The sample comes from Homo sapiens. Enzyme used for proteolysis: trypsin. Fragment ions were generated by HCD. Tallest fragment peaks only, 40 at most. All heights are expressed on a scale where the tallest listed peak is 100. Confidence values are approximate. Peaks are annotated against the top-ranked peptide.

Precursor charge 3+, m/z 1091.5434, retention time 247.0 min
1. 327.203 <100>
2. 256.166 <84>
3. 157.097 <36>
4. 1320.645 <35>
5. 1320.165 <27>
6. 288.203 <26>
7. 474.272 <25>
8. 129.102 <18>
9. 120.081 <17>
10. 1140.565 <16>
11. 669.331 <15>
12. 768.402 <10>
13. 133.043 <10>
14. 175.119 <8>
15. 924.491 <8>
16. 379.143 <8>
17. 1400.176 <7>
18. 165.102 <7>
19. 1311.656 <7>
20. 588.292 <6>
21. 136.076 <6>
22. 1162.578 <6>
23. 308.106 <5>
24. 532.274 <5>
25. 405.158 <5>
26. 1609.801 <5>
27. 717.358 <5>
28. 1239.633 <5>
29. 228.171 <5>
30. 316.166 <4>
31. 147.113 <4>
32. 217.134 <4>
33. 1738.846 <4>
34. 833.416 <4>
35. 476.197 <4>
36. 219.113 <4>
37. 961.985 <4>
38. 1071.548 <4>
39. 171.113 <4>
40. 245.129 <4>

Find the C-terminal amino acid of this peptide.
Arginine, symbol R.

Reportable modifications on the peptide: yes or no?
Yes. Modification list: carbamylation on the N-terminus and carbamidomethylation on C5.

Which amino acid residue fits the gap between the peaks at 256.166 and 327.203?
The interval measures 71.037 and matches alanine (A), residue mass 71.037.

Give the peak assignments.
ion	m/z
imm(F)	120.081
a1+	129.102
imm(C(cam))	133.043
b1+	157.097
internal VA	171.113
y1+	175.119
internal PF-CO	217.134
internal AF	219.113
a2+	228.171
internal PF	245.129
b2+	256.166
y2+	288.203
internal FC[+57.0215]	308.106
internal PFA	316.166
b3+	327.203
internal AFC[+57.0215]	379.143
internal FC[+57.0215]P	405.158
b4+	474.272
internal AFC[+57.0215]P	476.197
y4+	532.274
y5+	669.331
y6+	768.402
y8+	924.491
y18++	961.985
y10+	1140.565
y22++	1162.578
y11+	1239.633
y25-NH3++	1311.656
y25++	1320.165
y26++	1400.176
y15+	1609.801
y16+	1738.846

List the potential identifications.
[+43.0058]-LVAFC[+57.0215]PFASSQVALENANAVSEGVVHEDLR - very strong

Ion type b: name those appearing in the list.
b1, b2, b3 and b4.

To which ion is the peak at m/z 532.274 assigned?
Assignment for m/z 532.274: y4+, i.e. the last 4 residues (EDLR), charge 1+.

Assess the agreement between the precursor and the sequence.
That is an error of +4.6 ppm, since the calculated m/z is 1091.5383.

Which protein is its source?
Nucleolar protein 56 (NOP56, O00567), residues 48 to 77.